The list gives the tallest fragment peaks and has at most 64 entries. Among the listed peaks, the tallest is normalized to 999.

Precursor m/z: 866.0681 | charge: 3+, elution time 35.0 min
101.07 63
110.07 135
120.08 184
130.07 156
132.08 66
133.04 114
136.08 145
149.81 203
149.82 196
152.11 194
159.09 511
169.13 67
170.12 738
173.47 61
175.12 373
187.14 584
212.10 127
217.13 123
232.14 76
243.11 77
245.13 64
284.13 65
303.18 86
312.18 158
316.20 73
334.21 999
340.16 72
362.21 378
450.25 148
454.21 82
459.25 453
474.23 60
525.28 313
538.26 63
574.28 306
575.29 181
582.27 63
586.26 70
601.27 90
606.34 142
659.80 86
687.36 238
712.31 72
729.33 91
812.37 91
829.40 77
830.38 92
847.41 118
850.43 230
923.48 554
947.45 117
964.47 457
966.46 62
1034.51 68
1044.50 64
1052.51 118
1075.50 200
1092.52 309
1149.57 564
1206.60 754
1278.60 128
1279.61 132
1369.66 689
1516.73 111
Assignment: FPNQNQTK[+86.0368]NC[+57.0215]WQNYLDFHR [likely, 80%]
Assignments: 101.07 (imm Q), 110.07 (imm H), 120.08 (imm F), 133.04 (imm C(cam)), 136.08 (imm Y), 159.09 (imm W), 175.12 (y1), 217.13 (a2), 245.13 (b2), 312.18 (y2), 340.16 (internal PNQ), 454.21 (internal PNQN), 459.25 (y3), 538.26 (y8-17^2), 574.28 (y4), 601.27 (b5), 659.80 (b10^2), 687.36 (y5), 712.31 (b6-17), 729.33 (b6), 812.37 (b7-18), 830.38 (b7), 850.43 (y6), 947.45 (y7-17), 964.47 (y7), 1044.50 (b8), 1075.50 (y8-17), 1092.52 (y8), 1278.60 (y9), 1279.61 (y9 isotope)

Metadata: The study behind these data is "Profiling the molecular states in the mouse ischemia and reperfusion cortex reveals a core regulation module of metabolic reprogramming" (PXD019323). The sample was prepared from Mus musculus. The peptides result from digestion with trypsin. Peptides were fragmented with HCD and the spectra were recorded on Q Exactive Plus.